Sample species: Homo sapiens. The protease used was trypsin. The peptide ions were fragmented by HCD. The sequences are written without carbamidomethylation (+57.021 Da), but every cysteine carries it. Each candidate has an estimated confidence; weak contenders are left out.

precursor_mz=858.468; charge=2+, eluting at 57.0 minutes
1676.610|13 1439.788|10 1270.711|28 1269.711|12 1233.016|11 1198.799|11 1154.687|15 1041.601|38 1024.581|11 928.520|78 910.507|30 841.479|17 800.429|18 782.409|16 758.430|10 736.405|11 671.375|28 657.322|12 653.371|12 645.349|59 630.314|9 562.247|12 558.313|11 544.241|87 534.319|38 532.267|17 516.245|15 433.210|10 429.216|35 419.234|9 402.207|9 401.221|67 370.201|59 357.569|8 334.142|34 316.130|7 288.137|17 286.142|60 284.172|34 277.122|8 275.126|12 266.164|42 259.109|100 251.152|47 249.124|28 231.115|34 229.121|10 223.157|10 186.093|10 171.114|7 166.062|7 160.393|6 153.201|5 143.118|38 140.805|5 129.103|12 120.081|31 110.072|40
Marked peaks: 284.172 [y2 +HK], 534.319 [y4 +HL], 671.375 [y5 +H], 841.479 [y7 +GL], 928.520 [y8 +S], 1041.601 [y9 +I], 1154.687 [y10 +L], 1269.711 [y11 +D], 277.122 [b2 +EF], 334.142 [b3 +G], 562.247 [b5 +ID], 129.103 [y1-H2O], 266.164 [y2-H2O], 910.507 [y8-H2O], 1024.581 [y9-NH3], 259.109 [b2-H2O], 316.130 [b3-H2O], 429.216 [b4-H2O], 544.241 [b5-H2O], 657.322 [b6-H2O], 249.124 [a2], 143.118 [int(GI-CO)], 171.114 [int(GI)], 223.157 [int(LH-CO)], 229.121 [int(ID)], 251.152 [int(LH)], 275.126 [int(HH)], 286.142 [int(GID)], 433.210 [int(FGID)], 110.072 [immonium H], 120.081 [immonium F]
Candidates, best first:
1) EFGIDLISGLHHLHK: high, 99%
Modifications: none
Molecular formula: C79H122N22O21
Theoretical neutral mass: 1714.9155 Da
Explained intensity: 66%
Bond coverage: 10 of 14
Organism: Homo sapiens
Order not fixed by the main ion series: E1-F2, G9-L10, H12-L13, H14-K15